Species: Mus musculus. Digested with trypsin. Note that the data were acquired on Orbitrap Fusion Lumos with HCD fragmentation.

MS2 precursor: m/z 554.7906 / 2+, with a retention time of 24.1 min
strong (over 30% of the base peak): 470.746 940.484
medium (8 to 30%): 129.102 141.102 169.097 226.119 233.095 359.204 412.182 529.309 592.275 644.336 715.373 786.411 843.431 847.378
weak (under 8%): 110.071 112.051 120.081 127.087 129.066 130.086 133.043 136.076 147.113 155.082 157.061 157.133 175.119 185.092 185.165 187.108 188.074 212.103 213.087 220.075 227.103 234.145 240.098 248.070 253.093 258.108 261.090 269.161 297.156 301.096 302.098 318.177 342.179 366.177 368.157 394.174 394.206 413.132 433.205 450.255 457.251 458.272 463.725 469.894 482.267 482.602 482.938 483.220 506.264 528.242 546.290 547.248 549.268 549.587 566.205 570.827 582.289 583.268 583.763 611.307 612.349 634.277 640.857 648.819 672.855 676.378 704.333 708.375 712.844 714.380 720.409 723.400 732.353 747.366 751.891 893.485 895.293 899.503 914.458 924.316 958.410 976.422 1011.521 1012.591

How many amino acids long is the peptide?
Peptide length = 12 residues.

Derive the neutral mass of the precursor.
(m/z − 1.00728) × 2 = 1107.567 Da.

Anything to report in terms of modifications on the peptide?
No reportable modification.

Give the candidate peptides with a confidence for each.
PAPGAADAVPSR (0.99)

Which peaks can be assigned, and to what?
175.119 is y1 | 359.204 is y3 | 458.272 is y4 | 529.309 is y5 | 644.336 is y6 | 715.373 is y7 | 786.411 is y8 | 843.431 is y9 | 940.484 is y10 | 470.746 is y10²⁺ | 1011.521 is y11 | 506.264 is y11²⁺ | 169.097 is b2 | 394.206 is b5 | 342.179 is y3-NH3 | 141.102 is a2 | 127.087 is int(PG-CO) | 129.066 is int(GA) | 155.082 is int(PG) | 185.092 is int(PS) | 226.119 is int(APG) | 258.108 is int(AAD) | 297.156 is int(APGA) | 412.182 is int(PGAAD) | 483.220 is int(PGAADA)

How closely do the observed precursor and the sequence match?
Compared with the calculated m/z (554.7909), the error amounts to -0.6 ppm.

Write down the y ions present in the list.
y1, y3, y4, y5, y6, y7, y8, y9, y10 and y11.

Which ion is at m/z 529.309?
m/z: 529.309 | Ion: y5 | Description: the last 5 residues (AVPSR), charge 1+

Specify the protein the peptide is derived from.
RNA polymerase II elongation factor ELL (Ell, O08856), residues 165 to 176.